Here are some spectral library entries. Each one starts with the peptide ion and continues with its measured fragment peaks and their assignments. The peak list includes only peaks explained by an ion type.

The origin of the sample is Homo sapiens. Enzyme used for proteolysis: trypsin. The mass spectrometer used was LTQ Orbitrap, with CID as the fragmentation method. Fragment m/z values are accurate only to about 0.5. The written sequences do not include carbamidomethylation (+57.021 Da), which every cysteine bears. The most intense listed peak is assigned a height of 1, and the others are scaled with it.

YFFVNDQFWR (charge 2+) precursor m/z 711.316
283.2:0.31 (a2+) / 311.2:0.31 (b2+) / 361.4:0.11 (y2+) / 458.3:0.24 (b3+) / 508.4:0.20 (y3+) / 529.4:0.08 (a4+) / 556.3:0.18 (y8++) / 629.8:0.07 (y9++) / 636.5:0.19 (y4+) / 751.5:0.23 (y5+)
769.5:0.05 (b6-NH3+) / 786.5:0.08 (b6+) / 865.5:1.00 (y6+) / 866.6:0.04 (y6+ iso1) / 897.5:0.05 (b7-NH3+) / 964.6:0.55 (y7+) / 965.6:0.07 (y7+ iso1) / 1111.6:0.76 (y8+) / 1247.6:0.06 (b9+)
Probability correct: 99%

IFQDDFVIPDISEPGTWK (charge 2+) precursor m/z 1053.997
504.3:0.03 (b4+) / 588.4:0.14 (y5+) / 589.4:0.05 (y5+ iso1) / 619.4:0.04 (b5+) / 804.6:0.05 (y7+) / 865.5:0.10 (b7+) / 866.6:0.07 (b7+ iso1) / 917.6:0.03 (y8+) / 960.7:0.04 (b8-H2O+) / 978.6:0.23 (b8+)
979.6:0.17 (b8+ iso1) / 1111.6:0.03 (y10-H2O+) / 1129.6:1.00 (y10+) / 1190.7:0.03 (b10+) / 1242.6:0.26 (y11+) / 1303.7:0.03 (b11+) / 1341.8:0.05 (y12+) / 1488.8:0.03 (y13+)
Probability correct: 99%